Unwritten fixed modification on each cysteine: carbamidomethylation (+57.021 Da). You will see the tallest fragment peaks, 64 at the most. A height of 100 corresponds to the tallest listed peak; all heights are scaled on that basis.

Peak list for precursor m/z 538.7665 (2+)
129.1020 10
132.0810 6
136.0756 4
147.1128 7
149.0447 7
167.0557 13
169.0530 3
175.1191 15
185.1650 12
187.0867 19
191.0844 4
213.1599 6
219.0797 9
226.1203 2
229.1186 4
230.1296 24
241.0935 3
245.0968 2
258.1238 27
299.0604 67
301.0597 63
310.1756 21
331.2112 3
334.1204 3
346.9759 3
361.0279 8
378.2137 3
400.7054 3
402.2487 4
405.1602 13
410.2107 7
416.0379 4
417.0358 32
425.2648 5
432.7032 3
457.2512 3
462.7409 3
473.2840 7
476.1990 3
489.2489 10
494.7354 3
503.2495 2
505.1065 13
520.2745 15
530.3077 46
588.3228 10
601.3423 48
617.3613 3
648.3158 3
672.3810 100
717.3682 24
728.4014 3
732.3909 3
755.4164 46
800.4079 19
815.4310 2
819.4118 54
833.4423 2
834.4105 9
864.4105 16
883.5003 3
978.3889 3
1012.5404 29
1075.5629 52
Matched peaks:
y1	175.1191
a2	230.1296
b2	258.1238
y3	331.2112
y9-CH4SO(2+)	378.2137
y4	402.2487
b3	405.1602
y9(2+)	410.2107
y5	473.2840
b4	476.1990
y10-NH3(2+)	494.7354
y10(2+)	503.2495
y6	530.3077
y7	601.3423
y8	672.3810
y9-CH4SO	755.4164
y9	819.4118
Suggested sequence: AWM[+15.9949]AAGAAGVR (0.99)
Modified residues: oxidation on M3 | Precursor mass error: -4.5 ppm | Matched intensity: 43% | Backbone bonds with an ion: 9 of 10 | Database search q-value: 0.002 | Protein match: alpha-glucosidase (LOC113492491, A0A7E5VBV1) | Organism: Trichoplusia ni | Precursor neutral mass: 1075.518 Da | Residues whose order the peaks leave open: G9-V10

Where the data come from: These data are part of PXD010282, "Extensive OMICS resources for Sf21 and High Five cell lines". The study's record names Spodoptera frugiperda and Trichoplusia ni. Sample conditions: strain: High Five; material: cells; extract: tryptic peptides, high pH reversed-phase prefractionated; method: MaxQuant Andromeda peak list, HCD FTMS. The digest was prepared with trypsin. These are deconvoluted peaks, so an ion of higher charge, the precursor included, can appear at its 1+ m/z.